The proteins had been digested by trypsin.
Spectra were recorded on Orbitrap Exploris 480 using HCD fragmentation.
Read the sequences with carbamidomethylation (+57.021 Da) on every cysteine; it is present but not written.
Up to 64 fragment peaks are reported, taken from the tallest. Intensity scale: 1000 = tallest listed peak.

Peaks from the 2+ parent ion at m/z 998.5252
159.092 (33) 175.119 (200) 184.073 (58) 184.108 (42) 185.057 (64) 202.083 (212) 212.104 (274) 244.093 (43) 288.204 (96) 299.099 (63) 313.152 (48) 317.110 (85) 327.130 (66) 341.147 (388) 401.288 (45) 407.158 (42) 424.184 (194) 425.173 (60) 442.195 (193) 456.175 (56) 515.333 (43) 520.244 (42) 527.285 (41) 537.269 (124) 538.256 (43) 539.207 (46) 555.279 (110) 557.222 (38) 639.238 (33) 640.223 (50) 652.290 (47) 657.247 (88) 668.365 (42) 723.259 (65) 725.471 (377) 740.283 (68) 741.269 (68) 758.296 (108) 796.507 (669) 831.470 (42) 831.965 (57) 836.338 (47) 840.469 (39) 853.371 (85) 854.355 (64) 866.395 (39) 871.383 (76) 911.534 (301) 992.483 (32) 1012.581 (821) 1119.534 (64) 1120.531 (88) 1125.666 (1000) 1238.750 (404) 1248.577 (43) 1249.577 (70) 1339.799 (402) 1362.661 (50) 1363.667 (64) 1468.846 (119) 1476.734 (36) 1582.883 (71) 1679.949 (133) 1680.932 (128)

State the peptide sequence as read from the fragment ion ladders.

Charge 2+ and m/z 998.5252 put the neutral mass of the precursor at 1995.036 Da.

Starting from water plus a proton (19.018), the y series reads from the C-terminus:
y1 175.119: +156.101 = R
y2 288.204: +113.085 = L/I
y3 401.288: +113.084 = L/I
y4 515.333: +114.045 = N
y6 725.471: +210.138 = a gap (could be L/I + P, in either order)
y7 796.507: +71.036 = A
y8 911.534: +115.027 = D
y9 1012.581: +101.047 = T
y10 1125.666: +113.085 = L/I
y11 1238.750: +113.084 = L/I
y12 1339.799: +101.049 = T
y13 1468.846: +129.047 = E
y14 1582.883: +114.037 = N
y15 1679.949: +97.066 = P
Difference between MH+ and the last y ion: 316.09 = a gap that this step does not resolve

b fragments, read from the N-terminus, starting with one proton (1.007):
b2 202.083: +201.076 = a gap (could be N + S, in either order)
b3 317.110: +115.027 = D
b ion 657.247: +340.137 = a gap that this step does not resolve
b ion 758.296: +101.049 = T
b ion 871.383: +113.087 = L/I

These singly charged ions give only part of the sequence: <gap 201.076>DPNETLLTDA<gap 210.138>NLLR. Read L as L or I.

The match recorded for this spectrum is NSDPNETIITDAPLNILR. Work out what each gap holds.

- NS: calculated 201.075, observed 201.076
- PL: calculated 210.137, observed 210.138
The peptide's calculated mass is 1995.027 Da.

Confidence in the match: 0.99
Peaks accounted for:
ion	m/z
y10	1125.67
y9	1012.58
y7	796.51
y11	1238.75
y12	1339.80
PNE internal	341.15
y6	725.47
y8	911.53
PN internal	212.10
b2	202.08
y1	175.12
PNET internal	442.20
y15	1679.95
y13	1468.85
PNETI internal	555.28
b7	758.30
y2	288.20
b6	657.25
b8-18	853.37
b3	317.11
b8	871.38
y14	1582.88
b7-17	741.27
b7-18	740.28
DPN internal	327.13
b2-17	185.06
b8-17	854.36
b3-18	299.10
b2-18	184.07
y15-17^2	831.97
DPNE internal	456.18
b6-17	640.22
y3	401.29
NE internal	244.09
y4	515.33
y15-18^2	831.47
PN-28 internal	184.11
PNETII internal	668.37
y15^2	840.47
b6-18	639.24